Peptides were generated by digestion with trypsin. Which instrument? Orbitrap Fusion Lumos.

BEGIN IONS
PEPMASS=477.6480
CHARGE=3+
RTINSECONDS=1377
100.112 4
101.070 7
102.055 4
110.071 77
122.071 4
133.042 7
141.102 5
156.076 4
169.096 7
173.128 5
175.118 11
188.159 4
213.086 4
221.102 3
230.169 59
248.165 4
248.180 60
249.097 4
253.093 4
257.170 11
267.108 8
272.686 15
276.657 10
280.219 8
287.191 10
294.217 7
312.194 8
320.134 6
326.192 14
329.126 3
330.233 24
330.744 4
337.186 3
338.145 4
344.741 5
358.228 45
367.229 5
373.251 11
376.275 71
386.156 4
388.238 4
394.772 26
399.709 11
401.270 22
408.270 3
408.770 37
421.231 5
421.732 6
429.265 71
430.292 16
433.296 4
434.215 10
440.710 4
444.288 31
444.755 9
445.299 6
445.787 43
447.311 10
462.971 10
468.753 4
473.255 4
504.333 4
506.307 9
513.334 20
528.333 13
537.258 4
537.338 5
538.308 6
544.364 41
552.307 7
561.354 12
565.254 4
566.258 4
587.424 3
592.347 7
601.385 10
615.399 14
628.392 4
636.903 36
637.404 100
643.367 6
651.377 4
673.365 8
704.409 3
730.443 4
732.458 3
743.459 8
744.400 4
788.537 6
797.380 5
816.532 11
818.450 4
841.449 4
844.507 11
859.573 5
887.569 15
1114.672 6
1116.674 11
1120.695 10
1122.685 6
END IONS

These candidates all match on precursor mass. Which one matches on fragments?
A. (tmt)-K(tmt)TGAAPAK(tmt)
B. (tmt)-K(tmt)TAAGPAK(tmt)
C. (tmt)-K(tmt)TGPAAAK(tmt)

A, namely (tmt)-K(tmt)TGAAPAK(tmt). b and y ion matches: 16 for A, 13 for B and 9 for C.

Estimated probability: 99%
Interpreted peaks: 376.275 (y1+); 230.169 (cleaved tag); 544.364 (y3+); 408.770 (b4++); 444.288 (b5++); 272.686 (y3++); 887.569 (b5+); 615.399 (y4+); 528.333 (b7++); 844.507 (y7+); 816.532 (b4+); 373.251 (b3++); 447.311 (y2+); 743.459 (y6+); 294.217 (b1++); 788.537 (a4+); 859.573 (a5+); 344.741 (b2++); 587.424 (b1+)